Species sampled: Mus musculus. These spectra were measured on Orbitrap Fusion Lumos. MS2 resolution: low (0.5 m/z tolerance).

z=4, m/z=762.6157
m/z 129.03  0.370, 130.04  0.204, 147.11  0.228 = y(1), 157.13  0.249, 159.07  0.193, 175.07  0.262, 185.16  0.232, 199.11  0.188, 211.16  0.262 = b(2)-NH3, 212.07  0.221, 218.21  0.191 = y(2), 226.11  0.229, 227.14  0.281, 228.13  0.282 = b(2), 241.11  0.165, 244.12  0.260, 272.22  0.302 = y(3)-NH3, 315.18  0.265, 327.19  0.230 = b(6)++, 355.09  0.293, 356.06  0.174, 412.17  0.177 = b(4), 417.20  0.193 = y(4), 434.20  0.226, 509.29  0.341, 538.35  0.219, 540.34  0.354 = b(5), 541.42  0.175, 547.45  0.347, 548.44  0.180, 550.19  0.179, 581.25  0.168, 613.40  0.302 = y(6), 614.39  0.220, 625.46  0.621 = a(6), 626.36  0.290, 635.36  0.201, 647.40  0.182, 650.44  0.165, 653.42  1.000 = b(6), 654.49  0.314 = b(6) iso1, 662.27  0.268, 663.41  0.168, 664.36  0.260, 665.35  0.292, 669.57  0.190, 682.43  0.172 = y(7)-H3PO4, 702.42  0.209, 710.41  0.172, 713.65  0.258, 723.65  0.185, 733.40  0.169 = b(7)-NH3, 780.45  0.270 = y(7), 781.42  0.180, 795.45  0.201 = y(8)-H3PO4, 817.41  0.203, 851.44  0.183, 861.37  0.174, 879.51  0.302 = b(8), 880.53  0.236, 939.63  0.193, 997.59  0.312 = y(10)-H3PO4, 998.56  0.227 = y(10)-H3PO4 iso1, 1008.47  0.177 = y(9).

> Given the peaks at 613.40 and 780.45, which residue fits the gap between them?
A difference of 167.05 is observed; it matches serine (S) with phosphorylation, residue mass 167.00.

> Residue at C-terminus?
Lysine [K].

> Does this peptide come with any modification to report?
Yes. Modification(s): phosphorylation on S23.

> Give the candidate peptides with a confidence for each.
ARPSQLPEQSSSAQQNGSVSDIS(+79.97)PVQAAK [98%]

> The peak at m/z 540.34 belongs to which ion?
The m/z 540.34 peak is b(5), meaning the first 5 residues (ARPSQ), charge 1+.

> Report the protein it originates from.
Kinesin-like protein KIF2A (Kif2a, P28740), residues 117 to 145.

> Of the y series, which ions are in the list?
y1, y2, y4, y6, y7 and y9.

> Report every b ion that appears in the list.
b2, b4, b5, b6 and b8.